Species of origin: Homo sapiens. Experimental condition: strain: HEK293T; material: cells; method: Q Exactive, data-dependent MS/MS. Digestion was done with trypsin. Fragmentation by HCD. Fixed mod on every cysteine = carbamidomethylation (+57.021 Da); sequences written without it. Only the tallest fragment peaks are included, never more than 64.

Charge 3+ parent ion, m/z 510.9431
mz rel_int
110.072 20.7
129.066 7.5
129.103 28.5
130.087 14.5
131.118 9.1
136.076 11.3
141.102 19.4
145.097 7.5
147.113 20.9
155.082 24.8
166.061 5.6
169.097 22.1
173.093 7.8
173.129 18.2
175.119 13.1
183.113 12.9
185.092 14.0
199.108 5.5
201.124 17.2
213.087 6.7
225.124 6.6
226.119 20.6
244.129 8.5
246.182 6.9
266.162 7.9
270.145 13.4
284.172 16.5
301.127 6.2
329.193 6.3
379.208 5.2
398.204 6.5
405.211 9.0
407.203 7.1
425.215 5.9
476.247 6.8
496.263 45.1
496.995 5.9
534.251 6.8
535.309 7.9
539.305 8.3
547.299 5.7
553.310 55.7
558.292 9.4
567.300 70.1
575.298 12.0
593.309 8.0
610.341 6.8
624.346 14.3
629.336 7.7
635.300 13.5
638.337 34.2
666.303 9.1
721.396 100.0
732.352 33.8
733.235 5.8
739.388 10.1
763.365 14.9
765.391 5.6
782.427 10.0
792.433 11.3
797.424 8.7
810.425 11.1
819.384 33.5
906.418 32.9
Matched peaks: 147.113 -> y1 | 284.172 -> y2 | 553.310 -> y5 | 624.346 -> y6 | 721.396 -> y7 | 792.433 -> y8 | 496.263 -> b5 | 567.300 -> b6 | 638.337 -> b7 | 739.388 -> b8 | 810.425 -> b9 | 129.103 -> y1-H2O | 130.087 -> y1-NH3 | 266.162 -> y2-H2O | 629.336 -> y14-NH3++ | 539.305 -> a6 | 610.341 -> a7 | 782.427 -> a9 | 129.066 -> internal-GA | 141.102 -> internal-AP-CO | 145.097 -> internal-AT-CO | 155.082 -> internal-AT-H2O | 169.097 -> internal-AP | 173.093 -> internal-AT | 199.108 -> internal-PT | 226.119 -> internal-GAP | 244.129 -> internal-AAT | 270.145 -> internal-TAP | 407.203 -> internal-PTAH | 575.298 -> internal-PAPTAH | 110.072 -> imm H
Possible sequences:
#1 (+43.01)-RGAPAAATAPAPTAHK - near certain, 99%
Chemical formula: C65H107N23O20; Monoisotopic mass: 1529.8063 Da; Precursor error: +0.8 ppm; Explained intensity: 64%; Cleavages seen: 9 of 15; Protein: Histone H1.10 (H1-10, Q92522); Position in protein: 128-143